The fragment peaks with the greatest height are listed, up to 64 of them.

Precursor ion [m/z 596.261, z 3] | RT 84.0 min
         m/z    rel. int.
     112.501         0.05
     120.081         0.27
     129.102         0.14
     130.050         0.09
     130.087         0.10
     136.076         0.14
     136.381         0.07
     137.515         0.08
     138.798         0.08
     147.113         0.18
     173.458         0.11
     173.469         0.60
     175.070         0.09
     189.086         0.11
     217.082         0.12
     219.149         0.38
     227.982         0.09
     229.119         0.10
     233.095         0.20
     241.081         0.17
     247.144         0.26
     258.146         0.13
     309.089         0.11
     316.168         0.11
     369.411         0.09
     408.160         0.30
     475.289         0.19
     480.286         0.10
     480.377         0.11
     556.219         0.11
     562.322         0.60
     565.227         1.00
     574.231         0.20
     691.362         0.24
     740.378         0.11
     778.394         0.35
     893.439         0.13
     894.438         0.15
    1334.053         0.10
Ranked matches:
  VFC[Carboxymethyl]VEEEDSESSLQK | confident
Modifications: carboxymethylation on C3
Calculated monoisotopic mass: 1785.7615 Da
Share of listed intensity explained: 49%
Bonds covered: 7 of 14
Protein match: Ribosomal RNA processing protein 1 homolog B (RRP1B, Q14684)
Residues: 384-398
Taxon: Homo sapiens
Precursor neutral mass: 1785.761 Da
Order not shown by the fragments: V1-F2, V4-D8, S12-Q14
Assignments:
  120.081 immonium F
  129.102 y_1-H2O
  130.087 y_1-NH3
  147.113 y_1
  175.070 int SS
  189.086 int SE-CO
  217.082 int SE
  219.149 a_2
  229.119 int VE
  247.144 b_2
  258.146 y_2-NH3
  309.089 int FC[Carboxymethyl]
  408.160 b_3
  475.289 y_4
  562.322 y_5
  691.362 y_6
  778.394 y_7

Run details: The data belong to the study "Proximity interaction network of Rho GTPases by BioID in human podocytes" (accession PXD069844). Sample from Homo sapiens. BioID proximity labelling in immortalized human podocytes with BirA-tagged RhoA, Rac1 and Cdc42 baits. Baits cover wild-type, nucleotide-free and constitutively active forms to map interactors of each nucleotide state. The sample: material: immortalized podocytes, streptavidin pulldown. Digested with trypsin. The mass spectrometer used for acquisition was Orbitrap Fusion.